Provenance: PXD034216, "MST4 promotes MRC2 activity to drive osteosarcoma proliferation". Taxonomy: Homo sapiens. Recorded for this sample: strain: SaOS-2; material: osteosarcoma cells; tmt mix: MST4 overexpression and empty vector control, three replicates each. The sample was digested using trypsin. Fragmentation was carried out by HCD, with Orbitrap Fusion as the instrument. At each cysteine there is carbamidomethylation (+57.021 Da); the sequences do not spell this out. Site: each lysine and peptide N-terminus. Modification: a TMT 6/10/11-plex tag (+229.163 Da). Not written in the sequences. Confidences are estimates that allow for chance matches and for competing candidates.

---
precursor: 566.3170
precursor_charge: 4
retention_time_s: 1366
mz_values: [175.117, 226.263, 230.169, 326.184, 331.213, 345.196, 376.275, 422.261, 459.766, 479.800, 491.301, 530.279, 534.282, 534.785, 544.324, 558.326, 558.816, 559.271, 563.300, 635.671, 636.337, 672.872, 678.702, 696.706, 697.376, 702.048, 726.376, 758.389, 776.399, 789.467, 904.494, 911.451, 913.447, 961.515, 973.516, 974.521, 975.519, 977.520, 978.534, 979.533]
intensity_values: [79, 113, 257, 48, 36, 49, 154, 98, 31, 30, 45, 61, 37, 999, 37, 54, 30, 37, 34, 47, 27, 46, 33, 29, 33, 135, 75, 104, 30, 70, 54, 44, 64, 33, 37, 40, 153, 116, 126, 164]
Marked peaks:
230.17 → tag ion
331.21 → y3++
376.28 → y1
459.77 → y5++
479.80 → b4++
544.32 → b5++
672.87 → b7++
Match: ELEKEQEQEREK (90%)
Theoretical neutral mass: 2261.2472 Da; Error: -3.7 ppm; Order not shown by the fragments: E1-K4, Q6-E7, Q8-E9, R10-E11